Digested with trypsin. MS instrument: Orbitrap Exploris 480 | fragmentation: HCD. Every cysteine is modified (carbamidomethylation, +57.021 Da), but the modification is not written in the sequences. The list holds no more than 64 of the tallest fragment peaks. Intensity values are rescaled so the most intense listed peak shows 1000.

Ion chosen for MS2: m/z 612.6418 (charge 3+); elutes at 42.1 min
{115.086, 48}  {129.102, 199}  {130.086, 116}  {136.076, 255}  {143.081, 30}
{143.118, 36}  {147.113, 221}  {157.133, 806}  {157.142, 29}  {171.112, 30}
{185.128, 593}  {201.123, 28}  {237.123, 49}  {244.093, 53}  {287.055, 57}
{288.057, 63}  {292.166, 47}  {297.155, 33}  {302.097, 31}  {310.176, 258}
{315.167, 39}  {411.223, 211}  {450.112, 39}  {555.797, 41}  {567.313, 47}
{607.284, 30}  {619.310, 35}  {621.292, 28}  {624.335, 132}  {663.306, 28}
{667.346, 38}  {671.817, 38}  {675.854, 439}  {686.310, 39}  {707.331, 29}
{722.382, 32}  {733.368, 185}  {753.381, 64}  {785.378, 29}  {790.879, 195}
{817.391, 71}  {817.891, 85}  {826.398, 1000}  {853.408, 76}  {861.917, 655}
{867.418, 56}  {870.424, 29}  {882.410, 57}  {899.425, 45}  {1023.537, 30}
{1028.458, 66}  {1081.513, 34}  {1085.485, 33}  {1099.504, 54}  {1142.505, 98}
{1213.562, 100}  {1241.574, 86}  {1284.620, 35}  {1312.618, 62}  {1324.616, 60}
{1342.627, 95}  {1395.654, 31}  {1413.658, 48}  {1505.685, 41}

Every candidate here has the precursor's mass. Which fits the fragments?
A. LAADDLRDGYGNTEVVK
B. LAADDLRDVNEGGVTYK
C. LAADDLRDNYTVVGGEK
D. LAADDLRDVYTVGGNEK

Chosen: B (LAADDLRDVNEGGVTYK). The number of matched b and y ions is 10 for A, 16 for B, 10 for C and 11 for D.

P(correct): 0.99
Assignments: 147.11 [y1] | 310.18 [y2] | 411.22 [y3] | 567.31 [y5] | 624.34 [y6] | 753.38 [y7] | 867.42 [y8] | 1081.51 [y10] | 619.31 [y11++] | 675.85 [y12++] | 733.37 [y13++] | 790.88 [y14++] | 826.40 [y15++] | 861.92 [y16++] | 185.13 [b2] | 870.42 [b8] | 129.10 [y1-H2O] | 130.09 [y1-NH3] | 292.17 [y2-H2O] | 667.35 [y12-NH3++] | 817.39 [y15-H2O++] | 817.89 [y15-NH3++] | 853.41 [b8-NH3] | 157.13 [a2] | 115.09 [int. AA-CO] | 143.08 [int. AA] | 201.12 [int. VT] | 244.09 [int. NE] | 302.10 [int. ADD] | 315.17 [int. GGVT] | 136.08 [imm. Y]